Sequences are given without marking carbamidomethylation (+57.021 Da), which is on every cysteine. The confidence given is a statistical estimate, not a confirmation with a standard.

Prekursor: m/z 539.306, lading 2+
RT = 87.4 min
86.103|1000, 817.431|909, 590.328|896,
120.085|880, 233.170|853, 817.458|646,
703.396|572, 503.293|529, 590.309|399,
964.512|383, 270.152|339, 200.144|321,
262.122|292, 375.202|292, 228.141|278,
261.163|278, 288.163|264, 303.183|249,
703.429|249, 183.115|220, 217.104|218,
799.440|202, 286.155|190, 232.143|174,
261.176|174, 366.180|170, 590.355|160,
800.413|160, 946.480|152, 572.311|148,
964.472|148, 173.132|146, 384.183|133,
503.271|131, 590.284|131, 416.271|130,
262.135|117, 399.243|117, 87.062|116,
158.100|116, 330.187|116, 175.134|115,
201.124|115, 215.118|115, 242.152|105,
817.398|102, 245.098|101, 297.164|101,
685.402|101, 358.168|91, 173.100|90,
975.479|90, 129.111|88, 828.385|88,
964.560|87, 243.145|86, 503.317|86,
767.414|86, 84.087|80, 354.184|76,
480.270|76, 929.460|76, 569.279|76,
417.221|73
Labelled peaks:
232.143 → y2
303.183 → y3
416.271 → y4
503.293 → y5
590.328 → y6
703.396 → y7
817.458 → y8
964.512 → y9
261.163 → b2
375.202 → b3
215.118 → y2-17
286.155 → y3-17
399.243 → y4-17
572.311 → y6-18
685.402 → y7-18
799.440 → y8-18
800.413 → y8-17
946.480 → y9-18
243.145 → b2-18
358.168 → b3-17
233.170 → a2
173.132 → int(LS-28)
183.115 → int(LS-18)
201.124 → int(LS)
242.152 → int(IAG)
262.122 → int(FN)
129.111 → immonium R
Candidate: IFNLSSIAGR, probability 0.99
PTMs: none | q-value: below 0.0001 | Protein match: Probable short-chain type dehydrogenase/reductase VdlC (vdlC, O05730) | Precursor neutral mass: 1076.597 Da | Stretches of unproven order: G9-R10

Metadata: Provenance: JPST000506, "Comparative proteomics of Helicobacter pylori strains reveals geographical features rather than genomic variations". Bacterial cell lysates digested with trypsin, with phosphopeptide analysis; LC-MS/MS on Q Exactive and TripleTOF 5600 instruments. Recorded for this sample: organism: Helicobacter pylori. The proteins had been digested by trypsin.